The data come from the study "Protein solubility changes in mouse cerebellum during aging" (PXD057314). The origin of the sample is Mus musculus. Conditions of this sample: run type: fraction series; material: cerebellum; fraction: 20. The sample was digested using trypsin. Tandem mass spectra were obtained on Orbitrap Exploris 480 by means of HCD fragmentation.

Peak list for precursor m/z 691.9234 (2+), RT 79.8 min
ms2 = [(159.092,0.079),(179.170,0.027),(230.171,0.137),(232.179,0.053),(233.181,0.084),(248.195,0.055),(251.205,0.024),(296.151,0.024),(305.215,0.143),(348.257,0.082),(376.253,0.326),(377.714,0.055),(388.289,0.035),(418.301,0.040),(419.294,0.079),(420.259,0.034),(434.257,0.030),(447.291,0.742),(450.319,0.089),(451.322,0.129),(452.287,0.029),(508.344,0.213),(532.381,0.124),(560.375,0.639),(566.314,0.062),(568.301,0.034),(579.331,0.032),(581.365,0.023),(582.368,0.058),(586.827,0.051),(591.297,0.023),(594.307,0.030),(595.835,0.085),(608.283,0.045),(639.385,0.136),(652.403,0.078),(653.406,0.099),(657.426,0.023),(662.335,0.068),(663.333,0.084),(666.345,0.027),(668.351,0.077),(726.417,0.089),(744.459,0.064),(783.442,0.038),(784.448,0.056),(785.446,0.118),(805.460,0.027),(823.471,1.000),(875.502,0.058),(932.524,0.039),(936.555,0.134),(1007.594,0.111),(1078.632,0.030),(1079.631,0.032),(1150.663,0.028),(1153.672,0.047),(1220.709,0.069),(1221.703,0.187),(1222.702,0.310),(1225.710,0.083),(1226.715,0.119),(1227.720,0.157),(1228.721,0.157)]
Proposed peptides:
  (tmtpro)-AALPSMGK(tmtpro) (almost certain, 99%)
Modified residues: a TMTpro tag on the N-terminus and a TMTpro tag on K8
Chemical formula: C49[13C]14H109N11[15N]4O16S
Calculated mass: 1381.8249 Da
Precursor error: +5.3 ppm
Share of listed intensity explained: 57%
Annotation:
- y(1), 451.322
- y(2), 508.344
- y(3), 639.385
- y(4), 726.417
- y(5), 823.471
- y(6), 936.555
- y(7), 1007.594
- b(1), 376.253
- b(2), 447.291
- b(3), 560.375
- b(4), 657.426
- b(5), 744.459
- b(6), 875.502
- b(7), 932.524
- y(5)-H2O, 805.460
- a(1), 348.257
- a(2), 419.294
- a(3), 532.381
- whole tag, 305.215